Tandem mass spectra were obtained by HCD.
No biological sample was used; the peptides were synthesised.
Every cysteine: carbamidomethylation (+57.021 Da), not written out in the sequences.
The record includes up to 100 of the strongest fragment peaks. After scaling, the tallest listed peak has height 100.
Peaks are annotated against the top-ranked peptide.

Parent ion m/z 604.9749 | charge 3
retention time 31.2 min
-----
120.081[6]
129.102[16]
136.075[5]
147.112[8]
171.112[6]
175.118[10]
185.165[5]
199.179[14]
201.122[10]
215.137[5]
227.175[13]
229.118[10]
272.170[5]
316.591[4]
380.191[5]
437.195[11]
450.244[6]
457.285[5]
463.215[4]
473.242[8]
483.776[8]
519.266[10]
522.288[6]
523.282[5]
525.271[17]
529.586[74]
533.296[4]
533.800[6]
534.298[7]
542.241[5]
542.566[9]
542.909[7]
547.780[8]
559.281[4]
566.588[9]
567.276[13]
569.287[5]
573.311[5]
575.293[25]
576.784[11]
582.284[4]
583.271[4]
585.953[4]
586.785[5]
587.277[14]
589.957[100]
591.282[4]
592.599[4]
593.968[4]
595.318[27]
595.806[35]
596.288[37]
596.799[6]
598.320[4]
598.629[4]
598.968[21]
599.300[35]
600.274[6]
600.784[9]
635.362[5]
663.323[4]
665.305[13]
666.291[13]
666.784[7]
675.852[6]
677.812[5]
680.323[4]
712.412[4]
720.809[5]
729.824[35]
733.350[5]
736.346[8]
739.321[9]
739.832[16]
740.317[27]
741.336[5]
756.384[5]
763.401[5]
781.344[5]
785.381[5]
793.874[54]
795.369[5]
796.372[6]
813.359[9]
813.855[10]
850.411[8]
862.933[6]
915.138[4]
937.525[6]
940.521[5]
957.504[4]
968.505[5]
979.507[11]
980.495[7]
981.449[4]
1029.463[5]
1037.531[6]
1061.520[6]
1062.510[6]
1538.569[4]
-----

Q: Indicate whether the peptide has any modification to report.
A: Nope.

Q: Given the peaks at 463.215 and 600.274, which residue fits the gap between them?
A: They sit 137.059 apart, and that matches histidine (H) (residue mass 137.059).

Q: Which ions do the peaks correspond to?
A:
| m/z | ion |
|---|---|
| 175.12 | y1 |
| 463.22 | y3 |
| 600.27 | y4 |
| 437.20 | y6++ |
| 600.78 | y9++ |
| 665.31 | y10++ |
| 729.82 | y11++ |
| 793.87 | y12++ |
| 529.59 | y12+++ |
| 850.41 | y13++ |
| 567.28 | y13+++ |
| 227.18 | b2 |
| 712.41 | b6 |
| 940.52 | b8 |
| 675.85 | b11++ |
| 542.24 | y8-H2O++ |
| 720.81 | y11-H2O++ |
| 598.32 | b10-H2O++ |
| 199.18 | a2 |
| 598.97 | parent-H2O+++ |
| 599.30 | parent-NH3+++ |

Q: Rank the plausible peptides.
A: LLKEEVLDCLHCQR
Estimated probability: 99%